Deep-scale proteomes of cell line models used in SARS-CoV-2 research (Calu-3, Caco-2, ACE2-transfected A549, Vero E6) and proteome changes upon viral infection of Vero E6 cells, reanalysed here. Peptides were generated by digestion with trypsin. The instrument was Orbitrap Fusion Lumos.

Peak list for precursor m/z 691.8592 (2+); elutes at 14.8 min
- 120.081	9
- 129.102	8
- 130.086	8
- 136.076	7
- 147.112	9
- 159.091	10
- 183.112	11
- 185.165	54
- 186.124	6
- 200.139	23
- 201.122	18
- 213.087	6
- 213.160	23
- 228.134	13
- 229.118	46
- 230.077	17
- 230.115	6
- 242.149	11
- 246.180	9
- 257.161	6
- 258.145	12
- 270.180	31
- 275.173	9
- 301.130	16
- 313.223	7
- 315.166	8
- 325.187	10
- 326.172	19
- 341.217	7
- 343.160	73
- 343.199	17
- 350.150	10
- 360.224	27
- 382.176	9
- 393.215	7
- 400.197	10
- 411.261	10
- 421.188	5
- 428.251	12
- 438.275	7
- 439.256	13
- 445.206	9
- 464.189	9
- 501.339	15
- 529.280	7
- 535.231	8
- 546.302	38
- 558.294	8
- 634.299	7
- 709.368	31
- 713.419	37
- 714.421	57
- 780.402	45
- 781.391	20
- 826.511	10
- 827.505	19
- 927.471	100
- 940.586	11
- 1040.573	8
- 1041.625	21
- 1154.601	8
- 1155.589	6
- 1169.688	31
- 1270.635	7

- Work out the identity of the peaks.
  y1	147.112
y2	246.180
y3	360.224
y4	546.302
y5	709.368
y6	780.402
y7	927.471
y9	1154.601
b2	229.118
b3	343.160
y1-H2O	129.102
y1-NH3	130.086
y3-NH3	343.199
y4-NH3	529.280
a2	201.122
a3	315.166
int(NL-CO)	200.139
int(NL)	228.134
int(DN)	230.077
int(WN)	301.130
int(YW)	350.150
int(FAY)	382.176
int(WNV)	400.197
int(AYW)	421.188
int(YWN)	464.189
int(AYWN)	535.231
imm F	120.081
imm Y	136.076
imm W	159.091

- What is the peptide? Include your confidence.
  LDNLFAYWNVK, 0.99

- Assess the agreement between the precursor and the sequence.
  The m/z should be 691.8588 in theory, so the error is +0.6 ppm.

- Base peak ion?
  The m/z 927.471 peak is y7, meaning the last 7 residues (FAYWNVK), charge 1+.